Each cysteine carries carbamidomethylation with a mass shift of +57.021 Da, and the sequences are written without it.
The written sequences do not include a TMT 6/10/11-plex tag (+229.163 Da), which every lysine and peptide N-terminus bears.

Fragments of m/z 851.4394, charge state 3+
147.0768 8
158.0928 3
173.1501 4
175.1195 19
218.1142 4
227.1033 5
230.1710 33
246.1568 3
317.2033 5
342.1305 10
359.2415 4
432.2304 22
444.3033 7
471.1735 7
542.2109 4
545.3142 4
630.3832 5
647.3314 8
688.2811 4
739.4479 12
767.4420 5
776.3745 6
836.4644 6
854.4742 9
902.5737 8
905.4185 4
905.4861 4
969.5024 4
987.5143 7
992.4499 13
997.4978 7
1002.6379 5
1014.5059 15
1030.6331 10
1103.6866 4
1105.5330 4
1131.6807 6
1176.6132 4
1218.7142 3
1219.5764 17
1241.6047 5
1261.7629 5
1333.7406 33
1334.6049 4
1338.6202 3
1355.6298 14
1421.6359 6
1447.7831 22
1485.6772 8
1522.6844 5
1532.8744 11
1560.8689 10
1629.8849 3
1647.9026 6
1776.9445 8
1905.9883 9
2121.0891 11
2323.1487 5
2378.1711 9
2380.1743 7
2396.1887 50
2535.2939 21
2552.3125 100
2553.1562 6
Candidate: SDLKQTSDNLSEECQLAR (prob. 99%)
Calculated monoisotopic mass: 2551.2954 Da | Mass error: +0.4 ppm | Share of listed intensity explained: 61% | Backbone bonds with an ion: 16 of 17 | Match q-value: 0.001 | Organism: Homo sapiens | Neutral mass: 2551.296 Da | Order not shown by the fragments: C14-Q15
Ion assignments: 2552.31 = precursor, 230.17 = whole tag, 1333.74 = b8, 1447.78 = b9, 432.23 = b2, 175.12 = y1, 1219.58 = y10, 992.45 = y8, 1532.87 = a10, 2121.09 = y16, 1560.87 = b10, 1030.63 = b5, 1905.99 = b13, 1776.94 = b12, 902.57 = b4, 647.33 = y5, 1647.90 = b11, 776.37 = y6, 1131.68 = b6, 1421.64 = y12, 1002.64 = a5, 1522.68 = y13, 317.20 = b1, 359.24 = y3, 1105.53 = y9, 905.42 = y7, 1103.69 = a6, 1334.60 = y11, 545.31 = b3, 1218.71 = b7, 1629.88 = b11-18, 246.16 = y2, 158.09 = y1-17

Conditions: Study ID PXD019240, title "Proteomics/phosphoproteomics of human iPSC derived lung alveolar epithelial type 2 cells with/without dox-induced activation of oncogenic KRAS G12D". The material is from Homo sapiens. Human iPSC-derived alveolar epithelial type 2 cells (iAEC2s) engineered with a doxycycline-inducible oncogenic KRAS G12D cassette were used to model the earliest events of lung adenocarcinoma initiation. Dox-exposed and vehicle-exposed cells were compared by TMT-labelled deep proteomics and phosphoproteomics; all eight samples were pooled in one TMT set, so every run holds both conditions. Conditions of this sample: strain: iPSC line with NKX2-1 GFP and SFTPC tdTomato reporters; material: iPSC-derived alveolar epithelial type 2 cells; genotype: doxycycline-inducible KRAS G12D in AAVS1; extract: whole proteome; tmt mix: doxycycline vs vehicle. The proteins underwent trypsin digestion. MS used: Q Exactive HF-X. Processing: isotope clusters collapsed and converted to charge 1; other peaks left as measured.